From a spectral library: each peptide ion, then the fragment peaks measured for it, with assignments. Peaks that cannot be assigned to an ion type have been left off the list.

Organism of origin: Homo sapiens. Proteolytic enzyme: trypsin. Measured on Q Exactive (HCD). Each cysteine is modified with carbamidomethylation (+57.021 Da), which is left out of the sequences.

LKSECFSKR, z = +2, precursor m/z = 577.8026
175.119 : 208 y1
242.186 : 107 b2
457.212 : 76 y7++
512.749 : 48 y8-NH3++
521.260 : 286 y8++
568.796 : 91 precursor-H2O++
569.288 : 55 precursor-NH3++
697.344 : 118 y5
826.385 : 131 y6
895.404 : 51 y7-H2O
896.393 : 60 y7-NH3
913.418 : 1000 y7
1041.507 : 49 y8
Posterior probability: 99%

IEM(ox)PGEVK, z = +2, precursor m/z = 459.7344
102.055 : 172 immonium E
129.102 : 642 y1-H2O
130.086 : 160 y1-NH3
147.112 : 271 y1
215.139 : 507 a2
243.134 : 373 b2
246.181 : 222 y2
284.124 : 244 PGE internal
383.191 : 168 PGEV internal
529.298 : 1000 y5
612.335 : 267 y6-CH4SO
676.332 : 451 y6
741.376 : 233 y7-CH4SO
805.377 : 390 y7
Posterior probability: 99%